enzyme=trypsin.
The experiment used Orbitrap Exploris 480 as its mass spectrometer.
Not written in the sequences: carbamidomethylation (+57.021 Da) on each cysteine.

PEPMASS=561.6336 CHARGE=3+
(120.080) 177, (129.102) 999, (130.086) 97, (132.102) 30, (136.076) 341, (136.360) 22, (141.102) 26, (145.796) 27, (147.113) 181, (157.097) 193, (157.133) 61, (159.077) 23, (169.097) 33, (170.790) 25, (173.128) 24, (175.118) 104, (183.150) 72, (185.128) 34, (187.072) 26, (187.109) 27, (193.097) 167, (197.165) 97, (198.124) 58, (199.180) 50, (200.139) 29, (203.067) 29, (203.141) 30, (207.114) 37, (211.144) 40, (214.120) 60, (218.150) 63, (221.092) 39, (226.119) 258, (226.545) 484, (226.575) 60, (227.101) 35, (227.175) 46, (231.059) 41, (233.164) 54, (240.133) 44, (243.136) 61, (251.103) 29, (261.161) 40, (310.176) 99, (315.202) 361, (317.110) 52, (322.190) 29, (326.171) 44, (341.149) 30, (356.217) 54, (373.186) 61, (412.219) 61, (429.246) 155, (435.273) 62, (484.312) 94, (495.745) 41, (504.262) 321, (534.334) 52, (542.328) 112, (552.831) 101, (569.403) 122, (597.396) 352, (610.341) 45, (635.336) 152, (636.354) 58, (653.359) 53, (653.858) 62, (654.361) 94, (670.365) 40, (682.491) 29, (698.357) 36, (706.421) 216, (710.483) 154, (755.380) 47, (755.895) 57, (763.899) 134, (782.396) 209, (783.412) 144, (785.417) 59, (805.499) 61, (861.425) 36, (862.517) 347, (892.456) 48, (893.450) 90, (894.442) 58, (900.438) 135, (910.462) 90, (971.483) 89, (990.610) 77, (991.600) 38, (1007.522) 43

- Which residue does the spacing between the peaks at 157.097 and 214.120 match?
  Delta = 57.023; match: glycine (G) (residue mass 57.021).

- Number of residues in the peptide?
  The peptide has 16 residues.

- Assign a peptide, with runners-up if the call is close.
  - GVGYSN[+0.9840]NKGVATVLFR 0.90
- GVGYSNN[+0.9840]KGVATVLFR 0.05
Same sequence; the site is what is uncertain.

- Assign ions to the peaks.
  129.102 is a2; 862.517 is y8; 136.076 is imm Y; 706.421 is y6; 157.097 is b2; 120.080 is imm F; 763.899 is y14(2+); 175.118 is y1; 552.831 is y10(2+); 654.361 is y12(2+)+i; 990.610 is y9; 435.273 is y3; 653.858 is y12(2+); 805.499 is y7; 214.120 is b3; 317.110 is int SN[+0.9840]N; 534.334 is y4; 755.380 is y14-17(2+); 610.341 is y11(2+); 322.190 is y2

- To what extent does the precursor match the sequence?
  Taking 561.6335 as the calculated m/z, the error equals +0.1 ppm.

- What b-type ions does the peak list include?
  b2 and b3.

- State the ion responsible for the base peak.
  The annotation at m/z 129.102 is a2, which stands for the first 2 residues (GV), charge 1+, minus CO.